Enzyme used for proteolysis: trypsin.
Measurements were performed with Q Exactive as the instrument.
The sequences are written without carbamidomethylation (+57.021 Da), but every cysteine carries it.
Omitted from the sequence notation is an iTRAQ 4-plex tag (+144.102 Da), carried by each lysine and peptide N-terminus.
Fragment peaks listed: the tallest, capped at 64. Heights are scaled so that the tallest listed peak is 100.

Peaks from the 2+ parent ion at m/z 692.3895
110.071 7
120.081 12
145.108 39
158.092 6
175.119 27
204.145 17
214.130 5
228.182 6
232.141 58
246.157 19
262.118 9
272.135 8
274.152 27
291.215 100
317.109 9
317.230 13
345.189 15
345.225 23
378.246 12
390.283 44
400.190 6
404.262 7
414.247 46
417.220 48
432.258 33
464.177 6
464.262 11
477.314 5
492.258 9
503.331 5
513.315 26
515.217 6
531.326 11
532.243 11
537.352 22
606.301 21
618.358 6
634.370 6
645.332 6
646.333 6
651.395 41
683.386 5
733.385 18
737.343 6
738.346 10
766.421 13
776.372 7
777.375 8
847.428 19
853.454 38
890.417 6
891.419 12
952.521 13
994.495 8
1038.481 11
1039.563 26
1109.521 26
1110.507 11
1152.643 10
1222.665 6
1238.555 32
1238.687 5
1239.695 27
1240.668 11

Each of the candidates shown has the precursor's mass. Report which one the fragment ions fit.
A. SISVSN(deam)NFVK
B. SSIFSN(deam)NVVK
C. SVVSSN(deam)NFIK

SISVSN(deam)NFVK, choice A. In terms of matched b and y ions, the counts are 17 for A, 7 for B and 3 for C.

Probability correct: 0.99
Peak labels: y1+ +K (291.215) | y2+ +V (390.283) | y3+ +F (537.352) | y4+ +N (651.395) | y5+ +N(deam) (766.421) | y6+ +S (853.454) | y7+ +V (952.521) | y8+ +S (1039.563) | y9+ +I (1152.643) | b1+ +S (232.141) | b2+ +I (345.225) | b3+ +S (432.258) | b4+ +V (531.326) | b5+ +S (618.358) | b6+ +N(deam) (733.385) | b7+ +N (847.428) | b8+ +F (994.495) | y4-NH3+ (634.370) | b3-H2O+ (414.247) | b4-H2O+ (513.315) | a1+ (204.145) | a2+ (317.230) | a3+ (404.262) | a4+ (503.331) | precursor-H2O++ (683.386) | internal NF (262.118) | internal SN(deam)N (317.109) | internal SN(deam)NF (464.177) | Imm-F (120.081) | tag ion (145.108)